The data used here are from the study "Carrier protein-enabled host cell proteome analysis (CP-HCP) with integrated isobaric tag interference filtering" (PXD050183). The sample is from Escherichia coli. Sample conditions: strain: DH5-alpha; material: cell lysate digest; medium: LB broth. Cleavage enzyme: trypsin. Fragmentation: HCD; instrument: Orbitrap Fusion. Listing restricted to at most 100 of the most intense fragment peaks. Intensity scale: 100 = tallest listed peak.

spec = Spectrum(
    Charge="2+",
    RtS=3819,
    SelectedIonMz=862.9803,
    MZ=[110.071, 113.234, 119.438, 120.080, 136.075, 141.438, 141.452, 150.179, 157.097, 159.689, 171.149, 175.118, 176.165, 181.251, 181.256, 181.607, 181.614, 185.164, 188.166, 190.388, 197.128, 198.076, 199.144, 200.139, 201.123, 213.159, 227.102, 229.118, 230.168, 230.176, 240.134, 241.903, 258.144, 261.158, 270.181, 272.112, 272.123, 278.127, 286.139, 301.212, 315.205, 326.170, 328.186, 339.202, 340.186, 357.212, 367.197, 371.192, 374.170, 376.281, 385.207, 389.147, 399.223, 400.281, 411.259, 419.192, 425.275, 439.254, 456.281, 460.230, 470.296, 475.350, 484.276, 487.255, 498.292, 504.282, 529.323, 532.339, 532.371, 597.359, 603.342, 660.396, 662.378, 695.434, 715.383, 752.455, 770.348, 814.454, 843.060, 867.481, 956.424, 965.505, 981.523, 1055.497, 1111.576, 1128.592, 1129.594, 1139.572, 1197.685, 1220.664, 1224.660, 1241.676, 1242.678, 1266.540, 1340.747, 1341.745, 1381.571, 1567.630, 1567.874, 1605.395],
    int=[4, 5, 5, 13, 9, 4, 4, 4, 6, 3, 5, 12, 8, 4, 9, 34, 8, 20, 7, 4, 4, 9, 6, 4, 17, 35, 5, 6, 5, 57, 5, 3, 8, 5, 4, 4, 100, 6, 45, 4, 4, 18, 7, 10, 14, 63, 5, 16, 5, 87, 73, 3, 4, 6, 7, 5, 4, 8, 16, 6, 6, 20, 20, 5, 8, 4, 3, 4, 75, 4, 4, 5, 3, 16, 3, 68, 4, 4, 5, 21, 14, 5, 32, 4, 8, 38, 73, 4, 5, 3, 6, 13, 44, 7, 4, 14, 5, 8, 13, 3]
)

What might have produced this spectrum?
VGDIVIFNDGYGVK(tmt)
Conf.: 99%

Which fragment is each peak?
120.080 → immonium F
136.075 → immonium Y
157.097 → b2+
185.164 → IV-CO internal
201.123 → DI-CO internal
213.159 → IV internal
229.118 → DI internal
261.158 → IF internal
272.123 → b3+
286.139 → GDI internal
328.186 → DIV internal
357.212 → a4+
367.197 → b4-H2O+
376.281 → y1+
385.207 → b4+
456.281 → a5+
475.350 → y2+
484.276 → b5+
532.371 → y3+
597.359 → b6+
695.434 → y4+
752.455 → y5+
867.481 → y6+
981.523 → y7+
1111.576 → y8-NH3+
1128.592 → y8+
1224.660 → y9-NH3+
1241.676 → y9+
1340.747 → y10+

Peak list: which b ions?
b2, b3, b4, b5 and b6.

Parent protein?
Co-chaperonin GroES (groES, P0A6G1), residues 61 to 74.

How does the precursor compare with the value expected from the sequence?
The error is +6.5 ppm, given a calculated m/z of 862.9747.